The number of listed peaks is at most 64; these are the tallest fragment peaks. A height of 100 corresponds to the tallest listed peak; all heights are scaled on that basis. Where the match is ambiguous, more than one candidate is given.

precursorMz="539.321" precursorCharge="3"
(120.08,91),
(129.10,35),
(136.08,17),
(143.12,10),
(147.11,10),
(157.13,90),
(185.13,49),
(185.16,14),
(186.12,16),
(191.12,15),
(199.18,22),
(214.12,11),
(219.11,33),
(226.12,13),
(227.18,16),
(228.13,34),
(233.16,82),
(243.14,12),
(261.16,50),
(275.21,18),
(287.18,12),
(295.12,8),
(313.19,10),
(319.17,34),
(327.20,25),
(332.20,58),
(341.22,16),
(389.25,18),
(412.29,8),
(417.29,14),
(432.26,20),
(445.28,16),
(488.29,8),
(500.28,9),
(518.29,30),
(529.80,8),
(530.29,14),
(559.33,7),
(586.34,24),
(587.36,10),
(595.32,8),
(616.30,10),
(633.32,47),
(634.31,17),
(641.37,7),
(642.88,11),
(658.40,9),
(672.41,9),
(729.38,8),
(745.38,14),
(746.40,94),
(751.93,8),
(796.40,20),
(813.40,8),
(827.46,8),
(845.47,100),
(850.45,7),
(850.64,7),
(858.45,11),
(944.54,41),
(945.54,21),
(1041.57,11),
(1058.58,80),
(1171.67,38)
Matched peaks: 147.11 = y1, 275.21 = y2, 389.25 = y3, 518.29 = y4, 633.32 = y5, 746.40 = y6, 845.47 = y7, 944.54 = y8, 1058.58 = y9, 529.80 = y9^2, 1171.67 = y10, 586.34 = y10^2, 642.88 = y11^2, 751.93 = y13^2, 185.13 = b2, 332.20 = b3, 445.28 = b4, 672.41 = b6, 129.10 = y1-H2O, 500.28 = y4-H2O, 729.38 = y6-NH3, 827.46 = y7-H2O, 157.13 = a2, 417.29 = a4, 186.12 = int(NV-CO), 191.12 = int(AF-CO), 199.18 = int(II-CO), 214.12 = int(NV), 219.11 = int(AF), 227.18 = int(II), 228.13 = int(IN), 233.16 = int(FI-CO), 243.14 = int(NK), 261.16 = int(FI), 313.19 = int(NVV), 327.20 = int(INV), 341.22 = int(IIN), 488.29 = int(FIIN), 120.08 = Imm-F
Top candidate: LAFIINVVLDENKK (confidence 0.99)
Mods: none
Matched intensity: 80%
Protein's organism: Anaerostipes caccae
Neutral mass: 1614.941 Da

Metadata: Species listed for the study: Anaerostipes caccae and Pseudoramibacter alactolyticus. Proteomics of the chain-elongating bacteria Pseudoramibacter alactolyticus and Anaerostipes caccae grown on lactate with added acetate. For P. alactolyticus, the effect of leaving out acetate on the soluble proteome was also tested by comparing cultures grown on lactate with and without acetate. Recorded for this sample: material: cells; time: mid-exponential phase. The proteins had been digested by trypsin. Fragmentation: HCD; instrument: Q Exactive.